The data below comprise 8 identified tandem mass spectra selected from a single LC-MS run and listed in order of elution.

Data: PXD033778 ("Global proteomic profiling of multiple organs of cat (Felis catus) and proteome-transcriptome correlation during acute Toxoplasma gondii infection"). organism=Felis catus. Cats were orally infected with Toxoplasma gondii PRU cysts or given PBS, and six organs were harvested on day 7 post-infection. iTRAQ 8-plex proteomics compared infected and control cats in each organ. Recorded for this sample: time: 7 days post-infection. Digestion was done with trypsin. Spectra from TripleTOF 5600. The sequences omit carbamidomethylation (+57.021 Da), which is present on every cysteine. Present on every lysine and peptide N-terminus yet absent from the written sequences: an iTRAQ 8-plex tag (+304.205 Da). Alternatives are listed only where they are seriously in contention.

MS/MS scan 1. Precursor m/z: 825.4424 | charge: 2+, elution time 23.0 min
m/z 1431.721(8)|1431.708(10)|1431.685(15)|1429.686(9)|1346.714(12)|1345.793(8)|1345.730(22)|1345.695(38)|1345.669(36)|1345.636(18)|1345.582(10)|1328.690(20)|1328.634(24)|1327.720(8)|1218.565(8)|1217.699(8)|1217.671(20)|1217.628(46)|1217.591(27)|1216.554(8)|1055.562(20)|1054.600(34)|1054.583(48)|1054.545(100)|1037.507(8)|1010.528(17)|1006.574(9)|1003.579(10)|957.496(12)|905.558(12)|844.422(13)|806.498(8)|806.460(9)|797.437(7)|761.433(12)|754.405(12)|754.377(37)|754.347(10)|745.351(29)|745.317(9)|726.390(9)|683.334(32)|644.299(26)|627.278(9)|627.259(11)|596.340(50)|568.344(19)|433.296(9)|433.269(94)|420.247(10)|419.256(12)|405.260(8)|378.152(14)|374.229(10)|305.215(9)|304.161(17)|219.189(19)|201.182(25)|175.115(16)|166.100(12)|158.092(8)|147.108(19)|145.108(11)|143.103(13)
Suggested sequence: QYPLVTPNEER (99%)
Modifications: only the fixed ones
Chemical formula: C66[13C]7H116N19[15N]O23
Monoisotopic mass: 1648.8727 Da
Backbone bonds with an ion: 8 of 10
Species: Felis catus
Observed mass: 1648.870 Da
Residues whose order the peaks leave open: P7-N8, E10-R11
Matched peaks:
m/z 1431.721(8) ?|1431.708(10) ?|1431.685(15) ?|1429.686(9) ?|1346.714(12) b9|1345.793(8) ?|1345.730(22) ?|1345.695(38) ?|1345.669(36) ?|1345.636(18) ?|1345.582(10) ?|1328.690(20) b9-H2O|1328.634(24) ?|1327.720(8) ?|1218.565(8) ?|1217.699(8) ?|1217.671(20) b8|1217.628(46) y10|1217.591(27) ?|1216.554(8) ?|1055.562(20) ?|1054.600(34) ?|1054.583(48) ?|1054.545(100) y9|1037.507(8) y9-NH3|1010.528(17) ?|1006.574(9) b6|1003.579(10) ?|957.496(12) y8|905.558(12) ?|844.422(13) y7|806.498(8) ?|806.460(9) b4|797.437(7) ?|761.433(12) ?|754.405(12) ?|754.377(37) ?|754.347(10) ?|745.351(29) y6|745.317(9) ?|726.390(9) ?|683.334(32) ?|644.299(26) y5|627.278(9) y5-NH3|627.259(11) ?|596.340(50) b2|568.344(19) a2|433.296(9) ?|433.269(94) b1|420.247(10) ?|419.256(12) ?|405.260(8) ?|378.152(14) ?|374.229(10) ?|305.215(9) ?|304.161(17) y2|219.189(19) ?|201.182(25) ?|175.115(16) ?|166.100(12) ?|158.092(8) y1-NH3|147.108(19) ?|145.108(11) ?|143.103(13) ?

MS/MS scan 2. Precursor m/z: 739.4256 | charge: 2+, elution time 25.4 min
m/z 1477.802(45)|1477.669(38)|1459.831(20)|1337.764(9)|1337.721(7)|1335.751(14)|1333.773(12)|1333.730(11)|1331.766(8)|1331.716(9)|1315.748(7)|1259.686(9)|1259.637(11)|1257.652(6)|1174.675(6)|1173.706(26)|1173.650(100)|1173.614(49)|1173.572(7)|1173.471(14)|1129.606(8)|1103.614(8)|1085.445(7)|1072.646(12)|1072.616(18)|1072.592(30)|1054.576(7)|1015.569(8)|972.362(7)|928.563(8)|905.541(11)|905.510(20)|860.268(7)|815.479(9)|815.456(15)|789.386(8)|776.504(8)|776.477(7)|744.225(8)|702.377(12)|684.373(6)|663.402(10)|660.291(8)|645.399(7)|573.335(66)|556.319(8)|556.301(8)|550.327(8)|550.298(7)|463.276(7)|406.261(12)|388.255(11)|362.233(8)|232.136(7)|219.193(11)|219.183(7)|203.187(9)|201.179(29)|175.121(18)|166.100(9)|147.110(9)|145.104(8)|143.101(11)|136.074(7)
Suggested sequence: TGSLIEPTISR (99%)
Modifications: only the fixed ones
Chemical formula: C57[13C]7H112N17[15N]O21
Monoisotopic mass: 1476.8455 Da
Backbone bonds with an ion: 8 of 10
Species: Felis catus
Observed mass: 1476.837 Da
Residues whose order the peaks leave open: P7-T8, I9-S10
Matched peaks:
m/z 1477.802(45) ?|1477.669(38) ?|1459.831(20) ?|1337.764(9) ?|1337.721(7) ?|1335.751(14) ?|1333.773(12) ?|1333.730(11) ?|1331.766(8) ?|1331.716(9) ?|1315.748(7) ?|1259.686(9) ?|1259.637(11) ?|1257.652(6) ?|1174.675(6) ?|1173.706(26) ?|1173.650(100) ?|1173.614(49) ?|1173.572(7) ?|1173.471(14) ?|1129.606(8) ?|1103.614(8) b8|1085.445(7) ?|1072.646(12) ?|1072.616(18) ?|1072.592(30) y10|1054.576(7) y10-H2O|1015.569(8) y9|972.362(7) ?|928.563(8) y8|905.541(11) ?|905.510(20) b6|860.268(7) ?|815.479(9) ?|815.456(15) y7|789.386(8) ?|776.504(8) ?|776.477(7) b5|744.225(8) ?|702.377(12) y6|684.373(6) y6-H2O|663.402(10) b4|660.291(8) ?|645.399(7) b4-H2O|573.335(66) y5|556.319(8) ?|556.301(8) y5-NH3|550.327(8) ?|550.298(7) ?|463.276(7) b2|406.261(12) b1|388.255(11) ?|362.233(8) ?|232.136(7) ?|219.193(11) ?|219.183(7) ?|203.187(9) ?|201.179(29) ?|175.121(18) y1|166.100(9) ?|147.110(9) ?|145.104(8) ?|143.101(11) ?|136.074(7) ?

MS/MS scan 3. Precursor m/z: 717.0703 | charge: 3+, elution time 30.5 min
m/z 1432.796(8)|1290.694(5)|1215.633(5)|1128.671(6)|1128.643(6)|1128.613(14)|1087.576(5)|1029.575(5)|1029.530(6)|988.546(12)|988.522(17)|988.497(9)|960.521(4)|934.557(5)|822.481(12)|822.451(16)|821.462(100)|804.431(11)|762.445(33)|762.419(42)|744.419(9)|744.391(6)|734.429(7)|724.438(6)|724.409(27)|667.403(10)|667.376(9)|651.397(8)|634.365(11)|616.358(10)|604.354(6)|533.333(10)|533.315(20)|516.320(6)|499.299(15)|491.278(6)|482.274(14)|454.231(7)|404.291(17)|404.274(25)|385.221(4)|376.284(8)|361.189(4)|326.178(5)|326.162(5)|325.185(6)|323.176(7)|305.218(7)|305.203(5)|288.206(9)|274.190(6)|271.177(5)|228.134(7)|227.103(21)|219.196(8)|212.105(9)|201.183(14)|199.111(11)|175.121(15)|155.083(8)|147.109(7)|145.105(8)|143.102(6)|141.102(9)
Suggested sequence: VETQPEVQLPGPAPNIR (99%)
Modifications: only the fixed ones
Chemical formula: C88[13C]7H157N26[15N]O29
Monoisotopic mass: 2148.1846 Da
Backbone bonds with an ion: 14 of 16
Species: Felis catus
Observed mass: 2148.189 Da
Residues whose order the peaks leave open: P12-A13, P14-N15
Matched peaks:
m/z 1432.796(8) ?|1290.694(5) y12|1215.633(5) b8|1128.671(6) ?|1128.643(6) ?|1128.613(14) ?|1087.576(5) b7|1029.575(5) ?|1029.530(6) ?|988.546(12) ?|988.522(17) b6|988.497(9) ?|960.521(4) a6|934.557(5) y9|822.481(12) ?|822.451(16) ?|821.462(100) y8|804.431(11) y8-NH3|762.445(33) ?|762.419(42) b4|744.419(9) b4-H2O|744.391(6) ?|734.429(7) a4|724.438(6) ?|724.409(27) y7|667.403(10) ?|667.376(9) y6|651.397(8) ?|634.365(11) b3|616.358(10) b3-H2O|604.354(6) ?|533.333(10) ?|533.315(20) b2|516.320(6) ?|499.299(15) y4|491.278(6) ?|482.274(14) y4-NH3|454.231(7) ?|404.291(17) ?|404.274(25) b1|385.221(4) y3-NH3|376.284(8) a1|361.189(4) ?|326.178(5) ?|326.162(5) ?|325.185(6) internal PNI|323.176(7) ?|305.218(7) ?|305.203(5) ?|288.206(9) y2|274.190(6) ?|271.177(5) y2-NH3|228.134(7) internal VQ|227.103(21) ?|219.196(8) ?|212.105(9) ?|201.183(14) ?|199.111(11) ?|175.121(15) y1|155.083(8) ?|147.109(7) ?|145.105(8) ?|143.102(6) ?|141.102(9) ?

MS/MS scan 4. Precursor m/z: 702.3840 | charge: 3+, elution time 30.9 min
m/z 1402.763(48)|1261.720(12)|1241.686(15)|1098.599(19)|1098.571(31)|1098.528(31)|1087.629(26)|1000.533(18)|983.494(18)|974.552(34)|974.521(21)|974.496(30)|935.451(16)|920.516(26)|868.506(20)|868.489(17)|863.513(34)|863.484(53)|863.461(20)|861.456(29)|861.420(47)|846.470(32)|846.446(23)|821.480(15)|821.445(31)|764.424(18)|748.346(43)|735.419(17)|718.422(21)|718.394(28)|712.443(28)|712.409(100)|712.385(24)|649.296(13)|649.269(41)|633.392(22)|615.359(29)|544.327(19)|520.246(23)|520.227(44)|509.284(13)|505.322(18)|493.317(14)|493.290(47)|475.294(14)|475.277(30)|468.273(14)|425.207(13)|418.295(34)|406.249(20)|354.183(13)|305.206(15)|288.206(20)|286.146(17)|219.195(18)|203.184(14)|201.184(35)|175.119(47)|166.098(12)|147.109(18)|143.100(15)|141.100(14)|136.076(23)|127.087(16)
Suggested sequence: LSQMGVTTDGVPAQQLR (99%)
Modifications: only the fixed ones
Chemical formula: C82[13C]7H153N26[15N]O29S
Monoisotopic mass: 2104.1253 Da
Backbone bonds with an ion: 13 of 16
Species: Felis catus
Observed mass: 2104.130 Da
Residues whose order the peaks leave open: T7-D9
Matched peaks:
m/z 1402.763(48) ?|1261.720(12) ?|1241.686(15) ?|1098.599(19) ?|1098.571(31) ?|1098.528(31) ?|1087.629(26) ?|1000.533(18) ?|983.494(18) ?|974.552(34) ?|974.521(21) ?|974.496(30) ?|935.451(16) ?|920.516(26) b6|868.506(20) y8|868.489(17) ?|863.513(34) ?|863.484(53) ?|863.461(20) ?|861.456(29) ?|861.420(47) ?|846.470(32) ?|846.446(23) ?|821.480(15) ?|821.445(31) b5|764.424(18) b4|748.346(43) ?|735.419(17) ?|718.422(21) ?|718.394(28) ?|712.443(28) ?|712.409(100) y6|712.385(24) ?|649.296(13) ?|649.269(41) ?|633.392(22) b3|615.359(29) y5|544.327(19) y4|520.246(23) ?|520.227(44) ?|509.284(13) ?|505.322(18) b2|493.317(14) ?|493.290(47) ?|475.294(14) ?|475.277(30) ?|468.273(14) ?|425.207(13) ?|418.295(34) b1|406.249(20) y7^2|354.183(13) ?|305.206(15) ?|288.206(20) y2|286.146(17) ?|219.195(18) ?|203.184(14) ?|201.184(35) ?|175.119(47) y1|166.098(12) ?|147.109(18) ?|143.100(15) ?|141.100(14) ?|136.076(23) ?|127.087(16) ?

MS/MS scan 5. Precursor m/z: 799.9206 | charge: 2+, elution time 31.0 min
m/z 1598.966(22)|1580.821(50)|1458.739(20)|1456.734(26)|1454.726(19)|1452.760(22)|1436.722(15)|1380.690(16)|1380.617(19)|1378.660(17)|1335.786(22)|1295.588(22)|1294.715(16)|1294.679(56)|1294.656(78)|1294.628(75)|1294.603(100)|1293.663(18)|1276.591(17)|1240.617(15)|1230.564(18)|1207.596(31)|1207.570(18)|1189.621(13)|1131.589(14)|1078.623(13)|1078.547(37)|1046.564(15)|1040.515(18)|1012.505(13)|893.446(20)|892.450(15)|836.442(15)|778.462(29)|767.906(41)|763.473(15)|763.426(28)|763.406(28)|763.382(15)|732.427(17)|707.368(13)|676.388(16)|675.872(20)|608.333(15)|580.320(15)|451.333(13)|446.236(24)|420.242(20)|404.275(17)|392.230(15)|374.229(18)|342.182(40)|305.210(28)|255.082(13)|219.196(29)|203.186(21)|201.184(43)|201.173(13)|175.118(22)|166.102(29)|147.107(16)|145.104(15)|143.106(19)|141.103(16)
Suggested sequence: SESVEGFLSPSR (99%)
Modifications: only the fixed ones
Chemical formula: C62[13C]7H111N18[15N]O24
Monoisotopic mass: 1597.8255 Da
Backbone bonds with an ion: 9 of 11
Species: Felis catus
Observed mass: 1597.827 Da
Residues whose order the peaks leave open: S3-V4, P10-S11
Matched peaks:
m/z 1598.966(22) ?|1580.821(50) ?|1458.739(20) ?|1456.734(26) ?|1454.726(19) ?|1452.760(22) ?|1436.722(15) ?|1380.690(16) ?|1380.617(19) ?|1378.660(17) ?|1335.786(22) ?|1295.588(22) ?|1294.715(16) ?|1294.679(56) ?|1294.656(78) ?|1294.628(75) ?|1294.603(100) ?|1293.663(18) ?|1276.591(17) ?|1240.617(15) b9|1230.564(18) ?|1207.596(31) y11|1207.570(18) ?|1189.621(13) ?|1131.589(14) ?|1078.623(13) ?|1078.547(37) y10|1046.564(15) ?|1040.515(18) b7|1012.505(13) ?|893.446(20) b6|892.450(15) y8|836.442(15) ?|778.462(29) ?|767.906(41) ?|763.473(15) ?|763.426(28) ?|763.406(28) y7|763.382(15) ?|732.427(17) ?|707.368(13) ?|676.388(16) ?|675.872(20) ?|608.333(15) ?|580.320(15) a3|451.333(13) ?|446.236(24) y4|420.242(20) ?|404.275(17) ?|392.230(15) ?|374.229(18) ?|342.182(40) y3-NH3|305.210(28) tag ion|255.082(13) ?|219.196(29) ?|203.186(21) ?|201.184(43) ?|201.173(13) ?|175.118(22) y1|166.102(29) ?|147.107(16) ?|145.104(15) ?|143.106(19) ?|141.103(16) ?

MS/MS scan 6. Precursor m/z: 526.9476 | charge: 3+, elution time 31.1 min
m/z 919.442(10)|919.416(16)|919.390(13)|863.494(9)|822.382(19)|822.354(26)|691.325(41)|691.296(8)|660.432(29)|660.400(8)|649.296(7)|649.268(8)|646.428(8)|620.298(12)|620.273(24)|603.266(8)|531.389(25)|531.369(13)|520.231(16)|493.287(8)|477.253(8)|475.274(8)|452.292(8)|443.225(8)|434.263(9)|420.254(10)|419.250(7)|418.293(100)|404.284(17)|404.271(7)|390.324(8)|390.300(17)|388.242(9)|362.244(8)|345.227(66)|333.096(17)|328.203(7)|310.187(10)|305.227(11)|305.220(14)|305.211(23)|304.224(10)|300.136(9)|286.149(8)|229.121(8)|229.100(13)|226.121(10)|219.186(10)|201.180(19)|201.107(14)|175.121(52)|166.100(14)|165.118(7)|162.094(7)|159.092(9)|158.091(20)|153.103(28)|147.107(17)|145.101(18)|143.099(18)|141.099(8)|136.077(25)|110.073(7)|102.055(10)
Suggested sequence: IIEPMACDGLR (99%)
Modifications: only the fixed ones
Chemical formula: C60[13C]7H115N18[15N]O20S2
Monoisotopic mass: 1577.8212 Da
Backbone bonds with an ion: 8 of 10
Species: Felis catus
Observed mass: 1577.821 Da
Residues whose order the peaks leave open: C7-D8, G9-L10
Matched peaks:
m/z 919.442(10) ?|919.416(16) y8|919.390(13) ?|863.494(9) ?|822.382(19) ?|822.354(26) y7|691.325(41) y6|691.296(8) ?|660.432(29) b3|660.400(8) ?|649.296(7) ?|649.268(8) ?|646.428(8) ?|620.298(12) ?|620.273(24) y5|603.266(8) y5-NH3|531.389(25) b2|531.369(13) ?|520.231(16) ?|493.287(8) ?|477.253(8) ?|475.274(8) ?|452.292(8) ?|443.225(8) y4-NH3|434.263(9) ?|420.254(10) ?|419.250(7) ?|418.293(100) b1|404.284(17) ?|404.271(7) ?|390.324(8) ?|390.300(17) a1|388.242(9) ?|362.244(8) ?|345.227(66) y3|333.096(17) ?|328.203(7) y3-NH3|310.187(10) ?|305.227(11) ?|305.220(14) ?|305.211(23) ?|304.224(10) ?|300.136(9) ?|286.149(8) ?|229.121(8) ?|229.100(13) internal PM|226.121(10) ?|219.186(10) ?|201.180(19) ?|201.107(14) internal PM-CO|175.121(52) y1|166.100(14) ?|165.118(7) ?|162.094(7) ?|159.092(9) ?|158.091(20) y1-NH3|153.103(28) ?|147.107(17) ?|145.101(18) ?|143.099(18) ?|141.099(8) ?|136.077(25) ?|110.073(7) ?|102.055(10) immonium E

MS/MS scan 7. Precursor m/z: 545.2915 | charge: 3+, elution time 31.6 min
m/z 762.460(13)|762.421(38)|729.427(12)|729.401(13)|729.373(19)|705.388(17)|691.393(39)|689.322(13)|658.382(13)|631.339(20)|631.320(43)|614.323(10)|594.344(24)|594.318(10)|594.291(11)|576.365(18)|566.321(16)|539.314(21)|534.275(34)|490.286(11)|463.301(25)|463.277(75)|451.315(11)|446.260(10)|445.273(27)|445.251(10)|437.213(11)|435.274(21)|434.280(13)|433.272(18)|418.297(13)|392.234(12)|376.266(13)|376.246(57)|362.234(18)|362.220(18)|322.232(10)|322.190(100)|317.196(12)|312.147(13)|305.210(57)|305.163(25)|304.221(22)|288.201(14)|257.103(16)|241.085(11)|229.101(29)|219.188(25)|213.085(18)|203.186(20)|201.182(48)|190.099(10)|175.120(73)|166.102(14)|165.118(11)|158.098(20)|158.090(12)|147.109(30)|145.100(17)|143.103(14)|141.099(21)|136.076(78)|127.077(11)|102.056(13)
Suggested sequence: SAMPVDAPLCLR (98%)
Modifications: only the fixed ones
Chemical formula: C63[13C]7H120N19[15N]O20S2
Monoisotopic mass: 1632.8634 Da
Backbone bonds with an ion: 5 of 11
Species: Felis catus
Observed mass: 1632.853 Da
Residues whose order the peaks leave open: S1-A2, P4-D6, A7-C10
Matched peaks:
m/z 762.460(13) ?|762.421(38) ?|729.427(12) ?|729.401(13) y6|729.373(19) ?|705.388(17) ?|691.393(39) ?|689.322(13) ?|658.382(13) ?|631.339(20) ?|631.320(43) ?|614.323(10) ?|594.344(24) ?|594.318(10) b3|594.291(11) ?|576.365(18) ?|566.321(16) a3|539.314(21) ?|534.275(34) ?|490.286(11) ?|463.301(25) ?|463.277(75) b2|451.315(11) ?|446.260(10) ?|445.273(27) b2-H2O|445.251(10) ?|437.213(11) ?|435.274(21) ?|434.280(13) ?|433.272(18) ?|418.297(13) ?|392.234(12) ?|376.266(13) ?|376.246(57) ?|362.234(18) ?|362.220(18) ?|322.232(10) ?|322.190(100) ?|317.196(12) ?|312.147(13) ?|305.210(57) tag ion|305.163(25) ?|304.221(22) ?|288.201(14) y2|257.103(16) ?|241.085(11) ?|229.101(29) ?|219.188(25) ?|213.085(18) ?|203.186(20) ?|201.182(48) ?|190.099(10) ?|175.120(73) y1|166.102(14) ?|165.118(11) ?|158.098(20) ?|158.090(12) y1-NH3|147.109(30) ?|145.100(17) ?|143.103(14) ?|141.099(21) ?|136.076(78) ?|127.077(11) ?|102.056(13) ?

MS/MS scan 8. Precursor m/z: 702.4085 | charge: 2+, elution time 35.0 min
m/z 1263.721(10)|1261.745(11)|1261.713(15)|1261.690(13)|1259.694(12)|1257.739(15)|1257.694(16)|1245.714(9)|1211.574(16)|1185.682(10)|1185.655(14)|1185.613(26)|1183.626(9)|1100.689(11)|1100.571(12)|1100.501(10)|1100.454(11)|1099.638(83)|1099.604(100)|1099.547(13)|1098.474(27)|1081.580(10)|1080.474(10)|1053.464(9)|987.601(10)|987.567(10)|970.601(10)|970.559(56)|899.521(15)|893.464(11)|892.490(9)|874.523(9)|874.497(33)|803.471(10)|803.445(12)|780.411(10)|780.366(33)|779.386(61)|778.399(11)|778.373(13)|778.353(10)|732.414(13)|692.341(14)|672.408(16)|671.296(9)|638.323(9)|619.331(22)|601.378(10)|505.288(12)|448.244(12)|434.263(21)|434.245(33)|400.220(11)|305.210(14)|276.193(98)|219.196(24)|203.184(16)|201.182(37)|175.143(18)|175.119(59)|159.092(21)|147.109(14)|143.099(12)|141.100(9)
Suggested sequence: EANLAAIIER (99%)
Modifications: only the fixed ones
Chemical formula: C54[13C]7H106N17[15N]O19
Monoisotopic mass: 1402.8087 Da
Backbone bonds with an ion: 8 of 9
Observed mass: 1402.802 Da
Residues whose order the peaks leave open: I8-E9
Matched peaks:
m/z 1263.721(10) ?|1261.745(11) ?|1261.713(15) ?|1261.690(13) ?|1259.694(12) ?|1257.739(15) ?|1257.694(16) ?|1245.714(9) ?|1211.574(16) ?|1185.682(10) ?|1185.655(14) ?|1185.613(26) ?|1183.626(9) ?|1100.689(11) ?|1100.571(12) ?|1100.501(10) ?|1100.454(11) ?|1099.638(83) ?|1099.604(100) ?|1099.547(13) ?|1098.474(27) ?|1081.580(10) ?|1080.474(10) ?|1053.464(9) ?|987.601(10) ?|987.567(10) b7|970.601(10) ?|970.559(56) y9|899.521(15) y8|893.464(11) ?|892.490(9) ?|874.523(9) ?|874.497(33) b6|803.471(10) ?|803.445(12) b5|780.411(10) ?|780.366(33) ?|779.386(61) ?|778.399(11) ?|778.373(13) ?|778.353(10) ?|732.414(13) b4|692.341(14) ?|672.408(16) y6|671.296(9) ?|638.323(9) ?|619.331(22) b3|601.378(10) y5|505.288(12) b2|448.244(12) ?|434.263(21) b1|434.245(33) ?|400.220(11) y3-NH3|305.210(14) tag ion|276.193(98) ?|219.196(24) ?|203.184(16) ?|201.182(37) ?|175.143(18) ?|175.119(59) y1|159.092(21) ?|147.109(14) ?|143.099(12) ?|141.100(9) ?